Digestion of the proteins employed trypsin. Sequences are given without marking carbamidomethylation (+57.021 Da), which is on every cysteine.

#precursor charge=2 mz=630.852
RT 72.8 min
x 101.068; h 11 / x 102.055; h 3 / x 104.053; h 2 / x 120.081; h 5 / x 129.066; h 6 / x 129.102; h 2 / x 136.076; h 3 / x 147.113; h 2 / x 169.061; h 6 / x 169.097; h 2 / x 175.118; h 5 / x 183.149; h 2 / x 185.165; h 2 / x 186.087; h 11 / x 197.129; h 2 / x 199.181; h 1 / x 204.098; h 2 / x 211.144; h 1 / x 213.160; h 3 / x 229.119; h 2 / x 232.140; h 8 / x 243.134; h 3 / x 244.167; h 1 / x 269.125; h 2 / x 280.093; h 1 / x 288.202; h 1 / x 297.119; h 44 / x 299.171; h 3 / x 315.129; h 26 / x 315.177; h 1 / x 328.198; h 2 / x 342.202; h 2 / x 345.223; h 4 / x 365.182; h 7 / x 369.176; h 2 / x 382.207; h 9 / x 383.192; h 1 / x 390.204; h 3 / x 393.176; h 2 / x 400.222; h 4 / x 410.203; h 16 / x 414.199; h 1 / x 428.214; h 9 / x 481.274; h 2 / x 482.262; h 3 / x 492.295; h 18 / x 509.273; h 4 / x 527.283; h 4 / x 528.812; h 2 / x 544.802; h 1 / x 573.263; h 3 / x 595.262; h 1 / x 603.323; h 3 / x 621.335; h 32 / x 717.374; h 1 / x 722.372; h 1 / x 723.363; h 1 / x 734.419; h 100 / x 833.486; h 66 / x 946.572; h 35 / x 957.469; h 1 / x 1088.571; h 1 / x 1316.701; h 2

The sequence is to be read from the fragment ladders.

With m/z 630.852 and charge 2+, the precursor has a neutral mass of 1259.689 Da.

Reading from the C-terminal end, the y series starts at water plus a proton (19.018):
y1 175.118: +156.100 = R
y2 232.140: +57.022 = G
y3 345.223: +113.083 = L/I
y4 492.295: +147.072 = F
y5 621.335: +129.040 = E
y6 734.419: +113.084 = L/I
y7 833.486: +99.067 = V
y8 946.572: +113.086 = L/I
How far from the last y ion to MH+? 314.12 = a gap, perhaps Q + W

The b series goes from the N-terminus, and its starting value is a proton (1.007):
b? 315.129: +314.122 = a gap, perhaps Q + W
b? 428.214: +113.085 = L/I
b? 527.283: +99.069 = V

These singly charged ions give only part of the sequence: <314.122>LVLEFLGR. Any L could be I.

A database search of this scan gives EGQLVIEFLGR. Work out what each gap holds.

314.122 = EGQ (calculated 314.123)
The peptide's calculated mass is 1259.687 Da.

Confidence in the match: 99%
Identified fragments:
102.055 a1
120.081 F immonium
169.061 b2-H2O
175.118 y1
185.165 LV-CO internal
186.087 GQ internal
213.160 LV internal
232.140 y2
243.134 IE internal
297.119 b3-H2O
299.171 GQL internal
315.129 b3
328.198 y3-NH3
342.202 VIE internal
345.223 y3
390.204 IEF internal
400.222 a4
410.203 b4-H2O
428.214 b4
492.295 y4
509.273 b5-H2O
527.283 b5
528.812 y9-H2O 2+
603.323 y5-H2O
621.335 y5
734.419 y6
833.486 y7
946.572 y8